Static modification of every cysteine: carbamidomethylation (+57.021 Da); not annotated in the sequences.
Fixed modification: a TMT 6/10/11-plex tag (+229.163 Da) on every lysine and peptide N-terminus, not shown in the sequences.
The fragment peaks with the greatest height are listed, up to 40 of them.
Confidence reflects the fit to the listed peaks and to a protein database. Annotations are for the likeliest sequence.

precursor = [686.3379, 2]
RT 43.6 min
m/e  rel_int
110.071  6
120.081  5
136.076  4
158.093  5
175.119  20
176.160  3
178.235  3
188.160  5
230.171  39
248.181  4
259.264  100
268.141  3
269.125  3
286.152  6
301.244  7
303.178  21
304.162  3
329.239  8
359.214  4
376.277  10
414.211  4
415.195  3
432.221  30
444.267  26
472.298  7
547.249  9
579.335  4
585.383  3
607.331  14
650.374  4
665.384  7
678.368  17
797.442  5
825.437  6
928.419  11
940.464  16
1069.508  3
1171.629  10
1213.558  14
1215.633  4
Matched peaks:
| m/z | ion |
|---|---|
| 120.081 | imm F |
| 136.076 | imm Y |
| 158.093 | y1-NH3 |
| 175.119 | y1 |
| 230.171 | cleaved tag |
| 286.152 | y2-NH3 |
| 301.244 | a1 |
| 303.178 | y2 |
| 329.239 | b1 |
| 414.211 | y3-H2O |
| 415.195 | y3-NH3 |
| 432.221 | y3 |
| 444.267 | b2 |
| 547.249 | y4 |
| 579.335 | a3 |
| 607.331 | b3 |
| 650.374 | a4 |
| 678.368 | b4 |
| 797.442 | a5 |
| 825.437 | b5 |
| 928.419 | y7 |
| 940.464 | b6 |
| 1069.508 | b7 |
Assignment: VDYAFN(deam)EQR (confidence 99%)
PTMs: deamidation on N6
Chemical formula: C58[13C]4H91N14[15N]O20
Monoisotopic mass: 1370.6669 Da
Precursor error: -4.1 ppm
Share of listed intensity explained: 59%
Bond coverage: 8 of 8
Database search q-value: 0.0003
Source protein: Protein-arginine kinase (mcsB, P37570)
Residues: 153-161
Organism: Bacillus subtilis

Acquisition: Sample organism: Bacillus subtilis PY79. Recorded for this sample: strain: PY79; material: mature spores; extract: high pH reversed-phase peptide fraction; fraction: 1. Protease: trypsin. Run on Orbitrap Fusion.